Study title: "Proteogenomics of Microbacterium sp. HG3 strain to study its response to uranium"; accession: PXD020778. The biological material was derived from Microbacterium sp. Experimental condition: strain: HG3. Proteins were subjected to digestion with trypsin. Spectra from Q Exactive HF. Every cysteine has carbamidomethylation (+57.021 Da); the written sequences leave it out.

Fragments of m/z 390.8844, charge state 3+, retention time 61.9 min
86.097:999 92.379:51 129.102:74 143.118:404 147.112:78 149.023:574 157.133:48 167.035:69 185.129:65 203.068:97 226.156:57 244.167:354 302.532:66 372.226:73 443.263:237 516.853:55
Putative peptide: GLSDEILAGAPK 90%
Modifications: none
Calculated mass: 1169.6292 Da
Precursor error: +1.8 ppm
Intensity explained: 75%
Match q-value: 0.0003
Precursor neutral mass: 1169.631 Da
Order not fixed by the main ion series: G1-L7, G9-A10
Identified fragments: 86.10 -> L/I immonium, 129.10 -> y1-H2O, 143.12 -> a2, 147.11 -> y1, 157.13 -> int(LA-CO), 185.13 -> int(LA), 203.07 -> int(SD), 226.16 -> y2-H2O, 244.17 -> y2, 372.23 -> y4, 443.26 -> y5